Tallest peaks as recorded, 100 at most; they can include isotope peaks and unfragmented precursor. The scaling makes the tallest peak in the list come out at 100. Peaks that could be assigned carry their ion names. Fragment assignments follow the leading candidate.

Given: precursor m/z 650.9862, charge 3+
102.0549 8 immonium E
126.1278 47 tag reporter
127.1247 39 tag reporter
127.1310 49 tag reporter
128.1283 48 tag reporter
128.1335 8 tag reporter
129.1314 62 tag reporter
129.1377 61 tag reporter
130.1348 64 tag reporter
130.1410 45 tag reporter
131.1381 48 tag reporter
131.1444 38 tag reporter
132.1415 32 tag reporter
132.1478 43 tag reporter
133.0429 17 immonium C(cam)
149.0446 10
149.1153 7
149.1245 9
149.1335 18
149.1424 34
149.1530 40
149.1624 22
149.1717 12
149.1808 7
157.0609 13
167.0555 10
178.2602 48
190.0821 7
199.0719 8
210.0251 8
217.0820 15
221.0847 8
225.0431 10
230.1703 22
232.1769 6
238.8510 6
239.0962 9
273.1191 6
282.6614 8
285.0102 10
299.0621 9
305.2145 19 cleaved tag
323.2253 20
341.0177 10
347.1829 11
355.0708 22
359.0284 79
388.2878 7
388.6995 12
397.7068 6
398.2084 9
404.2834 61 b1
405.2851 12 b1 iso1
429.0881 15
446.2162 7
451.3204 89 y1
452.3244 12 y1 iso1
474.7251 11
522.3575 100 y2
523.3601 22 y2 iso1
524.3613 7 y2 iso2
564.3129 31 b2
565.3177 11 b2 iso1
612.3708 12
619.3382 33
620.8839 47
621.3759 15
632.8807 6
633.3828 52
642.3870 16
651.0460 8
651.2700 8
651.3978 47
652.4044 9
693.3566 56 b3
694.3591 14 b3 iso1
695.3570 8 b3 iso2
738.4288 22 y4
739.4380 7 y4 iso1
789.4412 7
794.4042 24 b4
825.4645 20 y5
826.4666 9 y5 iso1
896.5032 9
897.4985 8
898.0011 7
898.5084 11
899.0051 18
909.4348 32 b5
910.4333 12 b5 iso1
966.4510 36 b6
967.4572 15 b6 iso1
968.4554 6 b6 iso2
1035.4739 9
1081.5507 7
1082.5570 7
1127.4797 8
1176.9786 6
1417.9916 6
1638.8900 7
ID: [TMTpro]-VC[Carbamidomethyl]ETDGC[Carbamidomethyl]SSEAK[TMTpro] (99%)
PTMs: a TMTpro tag on the N-terminus, carbamidomethylation on C2, carbamidomethylation on C7 and a TMTpro tag on K12
Chemical formula: C66[13C]14H133N17[15N]4O30S2
Monoisotopic mass: 1949.9320 Da
Precursor mass error: +2.5 ppm
Share of listed intensity explained: 57%
Backbone bonds with an ion: 10 of 11
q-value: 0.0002
Measured neutral mass: 1949.937 Da

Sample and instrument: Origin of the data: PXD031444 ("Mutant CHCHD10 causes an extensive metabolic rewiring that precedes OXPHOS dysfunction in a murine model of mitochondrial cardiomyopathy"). The biological source of the sample is Mus musculus. Sample details: material: heart. Digestion: trypsin. Precursors were fragmented using HCD; instrument: Orbitrap Fusion Lumos.